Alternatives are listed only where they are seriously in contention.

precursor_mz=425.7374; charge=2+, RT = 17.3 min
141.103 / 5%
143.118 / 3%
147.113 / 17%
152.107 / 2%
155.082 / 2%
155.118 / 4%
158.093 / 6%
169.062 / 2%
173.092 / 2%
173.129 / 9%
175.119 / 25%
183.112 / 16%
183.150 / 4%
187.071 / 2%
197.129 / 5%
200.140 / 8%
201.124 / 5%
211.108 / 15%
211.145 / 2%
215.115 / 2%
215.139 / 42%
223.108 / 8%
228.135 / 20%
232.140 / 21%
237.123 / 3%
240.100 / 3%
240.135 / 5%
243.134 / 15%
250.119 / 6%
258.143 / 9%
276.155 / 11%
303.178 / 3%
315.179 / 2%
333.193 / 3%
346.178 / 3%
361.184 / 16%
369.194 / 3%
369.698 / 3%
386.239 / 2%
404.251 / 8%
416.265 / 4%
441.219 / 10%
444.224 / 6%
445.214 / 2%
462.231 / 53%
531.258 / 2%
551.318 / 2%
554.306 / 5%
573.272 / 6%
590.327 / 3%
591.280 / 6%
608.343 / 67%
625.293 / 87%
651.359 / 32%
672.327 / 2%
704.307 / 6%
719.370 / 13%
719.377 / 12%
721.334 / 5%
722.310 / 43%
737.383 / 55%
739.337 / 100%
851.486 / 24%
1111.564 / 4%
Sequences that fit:
  LEGFKEK (99%)
Molecular formula: C39H63N9O12
Calculated monoisotopic mass: 849.4596 Da
Precursor mass error: +0.7 ppm
Share of listed intensity explained: 29%
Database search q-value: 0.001
Taxon: Homo sapiens
Residues the ladder does not order: none
Fragment annotation:
141.103 / 5% "unknown"
143.118 / 3% "unknown"
147.113 / 17% "y1"
152.107 / 2% "unknown"
155.082 / 2% "unknown"
155.118 / 4% "unknown"
158.093 / 6% "unknown"
169.062 / 2% "unknown"
173.092 / 2% "unknown"
173.129 / 9% "unknown"
175.119 / 25% "unknown"
183.112 / 16% "unknown"
183.150 / 4% "unknown"
187.071 / 2% "unknown"
197.129 / 5% "unknown"
200.140 / 8% "unknown"
201.124 / 5% "unknown"
211.108 / 15% "unknown"
211.145 / 2% "unknown"
215.115 / 2% "unknown"
215.139 / 42% "a2"
223.108 / 8% "unknown"
228.135 / 20% "unknown"
232.140 / 21% "unknown"
237.123 / 3% "unknown"
240.100 / 3% "unknown"
240.135 / 5% "unknown"
243.134 / 15% "b2"
250.119 / 6% "unknown"
258.143 / 9% "y2-18"
276.155 / 11% "y2"
303.178 / 3% "unknown"
315.179 / 2% "unknown"
333.193 / 3% "int. GFK"
346.178 / 3% "unknown"
361.184 / 16% "unknown"
369.194 / 3% "y6^2+"
369.698 / 3% "unknown"
386.239 / 2% "y3-18"
404.251 / 8% "y3"
416.265 / 4% "unknown"
441.219 / 10% "unknown"
444.224 / 6% "unknown"
445.214 / 2% "unknown"
462.231 / 53% "unknown"
531.258 / 2% "unknown"
551.318 / 2% "y4"
554.306 / 5% "unknown"
573.272 / 6% "unknown"
590.327 / 3% "y5-18"
591.280 / 6% "unknown"
608.343 / 67% "y5"
625.293 / 87% "unknown"
651.359 / 32% "unknown"
672.327 / 2% "unknown"
704.307 / 6% "unknown"
719.370 / 13% "y6-18"
719.377 / 12% "unknown"
721.334 / 5% "unknown"
722.310 / 43% "unknown"
737.383 / 55% "y6"
739.337 / 100% "unknown"
851.486 / 24% "unknown"
1111.564 / 4% "unknown"
Further peaks fit a co-eluting peptide: INYTEGR (2+, m/z 426.71): 175.119: y1, 228.135: b2, 232.140: y2, 361.184: y3, 462.231: y4, 625.293: y5, 739.337: y6

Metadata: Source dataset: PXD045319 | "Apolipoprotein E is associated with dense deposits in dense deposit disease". Species of origin: Homo sapiens. Sample conditions: material: laser-microdissected glomeruli (FFPE kidney biopsy); clinical group: C3 glomerulonephritis. The protein sample was treated with trypsin for digestion.